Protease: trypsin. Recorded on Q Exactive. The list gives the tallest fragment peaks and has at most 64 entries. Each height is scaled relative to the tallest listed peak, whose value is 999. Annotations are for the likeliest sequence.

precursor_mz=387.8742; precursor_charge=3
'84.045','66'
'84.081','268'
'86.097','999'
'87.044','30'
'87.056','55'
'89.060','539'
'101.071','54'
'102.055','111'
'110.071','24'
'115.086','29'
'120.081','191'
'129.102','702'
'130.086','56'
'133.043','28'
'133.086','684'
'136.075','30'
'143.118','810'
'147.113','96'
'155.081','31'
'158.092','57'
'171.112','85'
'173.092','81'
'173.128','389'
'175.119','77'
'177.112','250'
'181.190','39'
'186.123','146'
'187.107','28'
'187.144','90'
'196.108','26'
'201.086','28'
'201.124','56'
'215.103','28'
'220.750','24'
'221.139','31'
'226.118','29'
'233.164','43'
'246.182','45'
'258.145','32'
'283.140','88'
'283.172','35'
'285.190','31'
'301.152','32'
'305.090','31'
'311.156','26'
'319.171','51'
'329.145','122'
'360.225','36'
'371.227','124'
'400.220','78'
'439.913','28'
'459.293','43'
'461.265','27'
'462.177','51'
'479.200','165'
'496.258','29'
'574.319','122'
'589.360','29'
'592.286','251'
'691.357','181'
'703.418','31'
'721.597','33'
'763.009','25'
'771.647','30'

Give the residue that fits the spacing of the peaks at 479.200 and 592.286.
That is a gap of 113.086, so it matches leucine or isoleucine (L/I) (residue mass 113.084).

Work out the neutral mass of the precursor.
The calculation (m/z − 1.00728) × 3 returns 1160.601 Da.

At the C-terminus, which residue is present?
R = arginine.

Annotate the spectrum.
175.12 (y1 +R) | 319.17 (y3 +GS) | 479.20 (y4 +C(cam)) | 592.29 (y5 +I) | 691.36 (y6 +V) | 496.26 (y9(2+) +DGK) | 171.11 (b2 +GL) | 158.09 (y1-NH3) | 462.18 (y4-NH3) | 143.12 (a2) | 258.15 (a3) | 285.19 (int(GKV)) | 301.15 (int(DGK)) | 305.09 (int(C(cam)GS)) | 400.22 (int(DGKV)) | 84.08 (imm(K-NH3)) | 86.10 (imm(L/I)) | 133.04 (imm(C(cam)))

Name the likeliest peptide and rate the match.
{"GLDGKVIC(cam)GSR": "99%"}

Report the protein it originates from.
Serine/arginine-rich splicing factor 7 (Srsf7, Q8BL97), residues 95 to 105.

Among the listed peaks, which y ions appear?
y1, y3, y4, y5, y6 and y9.

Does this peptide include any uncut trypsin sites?
Cleavage was missed after K5, for a total of 1.

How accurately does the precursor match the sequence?
Against the calculated m/z of 387.8730, the error is +3.1 ppm.